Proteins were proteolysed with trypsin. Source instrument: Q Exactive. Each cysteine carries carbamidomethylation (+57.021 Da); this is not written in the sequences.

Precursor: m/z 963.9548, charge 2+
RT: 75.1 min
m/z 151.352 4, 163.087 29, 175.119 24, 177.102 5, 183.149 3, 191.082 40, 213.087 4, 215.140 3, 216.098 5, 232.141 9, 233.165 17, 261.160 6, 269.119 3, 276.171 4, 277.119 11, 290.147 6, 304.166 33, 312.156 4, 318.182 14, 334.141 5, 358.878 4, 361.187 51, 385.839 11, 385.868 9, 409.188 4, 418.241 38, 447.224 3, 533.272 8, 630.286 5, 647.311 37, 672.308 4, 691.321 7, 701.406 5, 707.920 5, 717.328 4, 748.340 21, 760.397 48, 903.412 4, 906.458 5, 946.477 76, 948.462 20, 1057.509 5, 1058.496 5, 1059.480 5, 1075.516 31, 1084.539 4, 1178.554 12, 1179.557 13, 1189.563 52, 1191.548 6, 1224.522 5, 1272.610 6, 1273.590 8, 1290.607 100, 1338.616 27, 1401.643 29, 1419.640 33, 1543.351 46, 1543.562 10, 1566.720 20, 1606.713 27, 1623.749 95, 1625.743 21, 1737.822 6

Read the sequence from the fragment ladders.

The precursor is at m/z 963.9548, its charge is 2+, and its neutral mass is 1925.895 Da.

The y ladder begins at 19.018 (water plus a proton) and is read from the C-terminus:
y1 175.119: +156.101 = R
y2 290.147: +115.028 = D
y3 418.241: +128.094 = K
y4 533.272: +115.031 = D
y5 647.311: +114.039 = N
y6 760.397: +113.086 = L/I
y7 946.477: +186.080 = W
y8 1075.516: +129.039 = E
y9 1189.563: +114.047 = N
y10 1290.607: +101.044 = T
y11 1419.640: +129.033 = E
y12 1566.720: +147.080 = F
y13 1623.749: +57.029 = G
Final y -> MH+: 303.15 = possibly F + R, or M(+15.99) + R (order not shown)

b series read N-terminus first; origin at a proton (1.007):
b1 191.082: +190.075 = F with the terminal +43.01
b2 304.166: +113.084 = L/I
b3 361.187: +57.021 = G

We match the spectrum to (+43.01)-FIGFETNEWLNDKDR, calculated mass 1925.891 Da. Note that the steps do not separate L from I.

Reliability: highly likely, 90%
What each peak is: 163.09 is a1+, 175.12 is y1+, 191.08 is b1+, 216.10 is int. TN, 276.17 is a2+, 277.12 is int. FE, 290.15 is y2+, 304.17 is b2+, 318.18 is int. IGF, 334.14 is int. GFE, 361.19 is b3+, 418.24 is y3+, 447.22 is int. IGFE, 533.27 is y4+, 630.29 is y5-NH3+, 647.31 is y5+, 760.40 is y6+, 946.48 is y7+, 1057.51 is y8-H2O+, 1058.50 is y8-NH3+, 1075.52 is y8+, 1189.56 is y9+, 1272.61 is y10-H2O+, 1273.59 is y10-NH3+, 1290.61 is y10+, 1401.64 is y11-H2O+, 1419.64 is y11+, 1566.72 is y12+, 1606.71 is y13-NH3+, 1623.75 is y13+